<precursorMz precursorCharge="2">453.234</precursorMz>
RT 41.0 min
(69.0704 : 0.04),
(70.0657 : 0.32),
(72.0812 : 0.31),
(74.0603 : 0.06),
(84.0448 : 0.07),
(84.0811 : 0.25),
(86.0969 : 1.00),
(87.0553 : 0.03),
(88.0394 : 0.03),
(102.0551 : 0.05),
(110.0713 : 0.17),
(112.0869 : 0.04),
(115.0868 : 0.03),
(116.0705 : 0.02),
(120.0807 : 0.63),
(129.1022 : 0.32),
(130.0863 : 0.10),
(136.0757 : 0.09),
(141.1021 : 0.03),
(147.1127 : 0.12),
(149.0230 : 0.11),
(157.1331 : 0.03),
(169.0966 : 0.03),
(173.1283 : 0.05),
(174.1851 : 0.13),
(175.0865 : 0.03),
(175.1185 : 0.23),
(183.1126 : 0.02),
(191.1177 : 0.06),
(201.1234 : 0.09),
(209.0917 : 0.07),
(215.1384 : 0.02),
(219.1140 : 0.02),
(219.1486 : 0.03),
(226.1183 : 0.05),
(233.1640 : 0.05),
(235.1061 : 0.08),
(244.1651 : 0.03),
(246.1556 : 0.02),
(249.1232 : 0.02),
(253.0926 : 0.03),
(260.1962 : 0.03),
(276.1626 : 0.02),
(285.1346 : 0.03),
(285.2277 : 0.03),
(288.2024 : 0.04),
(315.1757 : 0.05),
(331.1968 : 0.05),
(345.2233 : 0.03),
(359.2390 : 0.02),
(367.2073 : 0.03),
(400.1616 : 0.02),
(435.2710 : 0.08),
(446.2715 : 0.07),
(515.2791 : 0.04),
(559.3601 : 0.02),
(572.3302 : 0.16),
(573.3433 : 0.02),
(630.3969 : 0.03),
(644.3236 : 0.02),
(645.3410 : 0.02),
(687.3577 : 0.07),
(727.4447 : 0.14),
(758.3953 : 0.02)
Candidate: FADHFIR
Match confidence: secure, 99%
Mods: none
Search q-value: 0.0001
Protein's organism: Schistosoma mansoni
Measured neutral mass: 904.453 Da
Order not fixed by the main ion series: none
Fragment matches: y1 at 175.12, y2 at 288.20, y3 at 435.27, y4 at 572.33, y5 at 687.36, y6 at 758.40, b2 at 219.11, a2 at 191.12, int. DH at 253.09, int. HF at 285.13, int. DHF at 400.16, immonium L/I at 86.10, immonium D at 88.04, immonium H at 110.07, immonium R-NH3 at 112.09, immonium F at 120.08

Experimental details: Biological source: Schistosoma mansoni. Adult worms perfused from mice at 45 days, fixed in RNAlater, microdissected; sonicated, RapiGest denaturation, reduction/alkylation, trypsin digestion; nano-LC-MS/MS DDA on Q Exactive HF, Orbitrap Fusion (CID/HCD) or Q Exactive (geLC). Recorded for this sample: material: male head; time: adult, 45 days after mouse infection; sex: male. Cleaved with trypsin.